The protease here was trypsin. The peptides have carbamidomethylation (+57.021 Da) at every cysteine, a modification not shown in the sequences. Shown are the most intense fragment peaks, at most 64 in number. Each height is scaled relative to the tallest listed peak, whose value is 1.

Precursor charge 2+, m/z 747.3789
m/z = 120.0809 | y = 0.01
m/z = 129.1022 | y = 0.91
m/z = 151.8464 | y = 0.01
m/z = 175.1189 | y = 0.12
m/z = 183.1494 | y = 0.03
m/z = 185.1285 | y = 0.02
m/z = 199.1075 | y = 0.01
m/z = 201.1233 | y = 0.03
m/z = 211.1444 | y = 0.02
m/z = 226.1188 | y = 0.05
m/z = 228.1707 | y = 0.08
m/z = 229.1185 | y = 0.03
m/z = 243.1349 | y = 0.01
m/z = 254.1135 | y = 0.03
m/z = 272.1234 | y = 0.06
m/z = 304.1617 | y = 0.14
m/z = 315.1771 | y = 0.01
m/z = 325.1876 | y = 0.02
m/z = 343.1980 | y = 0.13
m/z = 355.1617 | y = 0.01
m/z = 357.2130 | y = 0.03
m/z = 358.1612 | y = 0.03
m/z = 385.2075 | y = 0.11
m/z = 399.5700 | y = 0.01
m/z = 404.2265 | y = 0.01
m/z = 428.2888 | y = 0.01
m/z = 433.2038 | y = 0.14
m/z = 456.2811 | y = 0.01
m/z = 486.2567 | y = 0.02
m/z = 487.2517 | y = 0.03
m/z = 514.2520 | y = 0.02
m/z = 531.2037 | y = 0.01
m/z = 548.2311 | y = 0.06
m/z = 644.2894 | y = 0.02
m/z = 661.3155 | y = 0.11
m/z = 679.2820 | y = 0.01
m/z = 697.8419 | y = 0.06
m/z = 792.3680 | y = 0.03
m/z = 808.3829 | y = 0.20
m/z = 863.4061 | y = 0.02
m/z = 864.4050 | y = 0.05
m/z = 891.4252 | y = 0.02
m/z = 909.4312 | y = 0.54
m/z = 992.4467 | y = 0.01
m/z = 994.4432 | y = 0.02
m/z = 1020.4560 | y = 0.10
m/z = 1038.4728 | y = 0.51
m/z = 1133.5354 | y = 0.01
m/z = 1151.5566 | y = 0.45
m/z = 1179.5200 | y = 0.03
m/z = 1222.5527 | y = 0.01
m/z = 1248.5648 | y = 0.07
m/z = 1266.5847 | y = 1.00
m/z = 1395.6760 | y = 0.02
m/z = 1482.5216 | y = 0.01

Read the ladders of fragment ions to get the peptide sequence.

Precursor: m/z 747.3789; charge: 2+; neutral mass: 1492.743 Da.

y series, read from the C-terminus, beginning at water plus a proton (19.018):
y1 175.1189: +156.1011 = R
y2 304.1617: +129.0428 = E
y3 433.2038: +129.0421 = E
y4 548.2311: +115.0273 = D
y5 661.3155: +113.0844 = L/I
y6 808.3829: +147.0674 = F
y7 909.4312: +101.0483 = T
y8 1038.4728: +129.0416 = E
y9 1151.5566: +113.0838 = L/I
y10 1266.5847: +115.0281 = D
From the final y ion to the full peptide (MH+): 227.17 = a gap consistent with K + V

Start at 1.007 (a proton) and follow the b series from the N-terminus:
b2 228.1707: +227.1634 = a gap consistent with K + V
b3 343.1980: +115.0273 = D
b4 456.2811: +113.0831 = L/I

The steps fix [gap 227.1634]DLETFLDEER, where a mass stands for residues that they leave open. I and L are not distinguished.

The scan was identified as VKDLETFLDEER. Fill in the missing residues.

VK weighs 227.163, for the gap of 227.1634.
Total: 1492.741 Da calculated, 1492.743 Da from the precursor.

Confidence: secure
Annotation:
mz,ion
120.0809,imm. F
175.1189,y1
201.1233,int DL-CO
211.1444,b2-NH3
228.1707,b2
229.1185,int DL
243.1349,int LE
304.1617,y2
325.1876,b3-H2O
343.1980,b3
357.2130,int KDL
358.1612,int DLE
428.2888,a4
433.2038,y3
456.2811,b4
486.2567,int KDLE
531.2037,y4-NH3
548.2311,y4
644.2894,y5-NH3
661.3155,y5
697.8419,y11^2
808.3829,y6
891.4252,y7-H2O
909.4312,y7
1020.4560,y8-H2O
1038.4728,y8
1151.5566,y9
1248.5648,y10-H2O
1266.5847,y10